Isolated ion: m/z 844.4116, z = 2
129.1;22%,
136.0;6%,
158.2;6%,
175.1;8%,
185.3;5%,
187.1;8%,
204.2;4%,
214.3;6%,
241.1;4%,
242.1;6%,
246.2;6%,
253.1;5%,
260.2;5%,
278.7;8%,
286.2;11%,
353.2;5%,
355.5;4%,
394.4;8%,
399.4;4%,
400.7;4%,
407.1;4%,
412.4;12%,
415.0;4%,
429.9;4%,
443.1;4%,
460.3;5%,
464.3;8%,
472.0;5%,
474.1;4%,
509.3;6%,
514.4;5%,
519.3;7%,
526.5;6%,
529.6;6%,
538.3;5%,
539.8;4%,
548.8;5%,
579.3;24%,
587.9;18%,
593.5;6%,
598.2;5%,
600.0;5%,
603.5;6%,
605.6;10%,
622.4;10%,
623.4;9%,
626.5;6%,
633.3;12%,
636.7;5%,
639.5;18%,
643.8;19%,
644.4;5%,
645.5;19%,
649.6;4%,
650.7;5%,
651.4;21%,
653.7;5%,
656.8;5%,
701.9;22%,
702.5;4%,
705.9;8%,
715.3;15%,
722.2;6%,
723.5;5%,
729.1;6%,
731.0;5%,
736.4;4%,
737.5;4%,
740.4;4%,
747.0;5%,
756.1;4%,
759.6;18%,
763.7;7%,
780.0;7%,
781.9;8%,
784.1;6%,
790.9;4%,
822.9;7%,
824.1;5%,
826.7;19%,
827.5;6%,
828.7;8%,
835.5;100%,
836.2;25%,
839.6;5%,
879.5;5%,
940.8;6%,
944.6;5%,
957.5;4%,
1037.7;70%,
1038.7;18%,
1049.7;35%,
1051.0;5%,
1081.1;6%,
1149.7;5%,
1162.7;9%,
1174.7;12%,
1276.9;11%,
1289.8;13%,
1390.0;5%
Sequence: EGVIDHPSLFEMSAR
Reliability: very strong, 99%
Monoisotopic mass: 1686.8036 Da; Order taken from the database: P7-L9, M12-S13, A14-R15
Ions assigned: 1037.7 y9, 701.9 y12^2, 651.4 b6, 645.5 y11^2, 587.9 y10^2, 1038.7 y9 isotope, 1289.8 y11, 1174.7 y10, 633.3 b6-H2O, 286.2 b3, 464.3 y4, 187.1 b2, 780.0 y14^2, 246.2 y2, 158.2 y1-NH3, 593.5 y5, 514.4 b5, 723.5 y6-NH3, 399.4 b4, 740.4 y6

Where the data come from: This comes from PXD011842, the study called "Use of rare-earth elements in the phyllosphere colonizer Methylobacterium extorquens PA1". Taxon: Methylorubrum extorquens PA1. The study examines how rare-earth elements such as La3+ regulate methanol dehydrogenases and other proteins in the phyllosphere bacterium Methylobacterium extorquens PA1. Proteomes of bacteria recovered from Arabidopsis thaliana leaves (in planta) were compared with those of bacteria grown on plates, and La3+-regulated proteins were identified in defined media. The sample: strain: PA1; material: bacterial cells. The protease used was trypsin. Spectra were acquired by HCD fragmentation; the instrument was Orbitrap Fusion. Fragments were measured at unit resolution, so match them within 0.5 m/z.